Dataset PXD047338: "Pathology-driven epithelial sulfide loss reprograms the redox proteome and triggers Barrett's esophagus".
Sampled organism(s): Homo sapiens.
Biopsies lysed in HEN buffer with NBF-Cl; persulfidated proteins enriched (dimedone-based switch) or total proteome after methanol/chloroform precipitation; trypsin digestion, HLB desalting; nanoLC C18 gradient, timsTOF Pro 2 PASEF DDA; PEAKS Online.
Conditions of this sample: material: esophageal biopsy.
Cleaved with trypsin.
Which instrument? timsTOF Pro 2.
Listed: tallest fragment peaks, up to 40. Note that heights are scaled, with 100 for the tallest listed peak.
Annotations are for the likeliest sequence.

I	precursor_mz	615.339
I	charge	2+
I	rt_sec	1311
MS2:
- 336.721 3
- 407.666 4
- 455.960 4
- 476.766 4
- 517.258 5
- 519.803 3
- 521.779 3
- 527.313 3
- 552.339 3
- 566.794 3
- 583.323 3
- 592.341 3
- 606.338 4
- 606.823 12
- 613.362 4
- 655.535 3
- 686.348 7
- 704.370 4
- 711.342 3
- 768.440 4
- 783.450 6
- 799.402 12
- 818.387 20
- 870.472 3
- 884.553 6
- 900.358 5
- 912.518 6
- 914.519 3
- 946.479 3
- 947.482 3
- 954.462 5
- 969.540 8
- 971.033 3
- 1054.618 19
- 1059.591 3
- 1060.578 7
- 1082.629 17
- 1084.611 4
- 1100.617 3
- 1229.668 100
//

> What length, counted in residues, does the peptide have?
The peptide has 11 residues.

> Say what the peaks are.
818.387 -> y7; 946.479 -> y8; 527.313 -> b5; 912.518 -> b8; 969.540 -> b9; 1082.629 -> b10; 686.348 -> y6-NH3; 521.779 -> y9-NH3++; 476.766 -> b9-NH3++; 606.338 -> prec-H2O++; 606.823 -> prec-NH3++; 1229.668 -> prec; 947.482 -> y8 M+1

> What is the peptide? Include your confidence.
{"VAIKDKQEGIE": "99%"}

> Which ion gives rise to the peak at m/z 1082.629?
Ion b10 is the peak at m/z 1082.629: the first 10 residues (VAIKDKQEGI), charge 1+.